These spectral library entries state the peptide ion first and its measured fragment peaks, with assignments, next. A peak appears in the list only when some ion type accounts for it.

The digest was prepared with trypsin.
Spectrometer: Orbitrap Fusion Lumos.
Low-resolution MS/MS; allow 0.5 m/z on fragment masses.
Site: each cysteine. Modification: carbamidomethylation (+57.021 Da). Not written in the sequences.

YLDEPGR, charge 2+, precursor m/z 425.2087
175.22;4.2 "y(1)",
249.19;37.7 "a(2)",
277.18;5.6 "b(2)",
312.23;9.0 "y(3)-NH3",
329.26;34.0 "y(3)",
392.29;3.9 "b(3)",
440.30;7.0 "y(4)-H2O",
458.27;35.5 "y(4)",
555.32;3.1 "y(5)-H2O",
573.30;100.0 "y(5)",
668.47;2.1 "y(6)-H2O",
686.36;39.8 "y(6)"
Match confidence: 95%

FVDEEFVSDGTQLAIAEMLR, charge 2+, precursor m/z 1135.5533
362.26;6.7 "b(3)",
419.39;5.4 "y(3)",
473.17;4.9 "b(4)-H2O",
619.38;19.7 "y(5)",
620.26;7.0 "b(5)",
732.45;9.0 "y(6)",
767.38;9.7 "b(6)",
786.49;5.6 "y(7)-NH3",
803.50;13.0 "y(7)",
866.49;5.0 "b(7)",
916.59;11.2 "y(8)",
1044.58;10.5 "y(9)",
1145.82;6.6 "y(10)",
1202.66;35.6 "y(11)",
1300.77;5.3 "y(12)-NH3",
1317.75;26.2 "y(12)",
1336.61;6.3 "b(12)-H2O",
1404.76;100.0 "y(13)",
1485.85;5.2 "y(14)-H2O",
1503.83;33.2 "y(14)",
1650.88;31.2 "y(15)",
1780.02;8.9 "y(16)"
Match confidence: 99%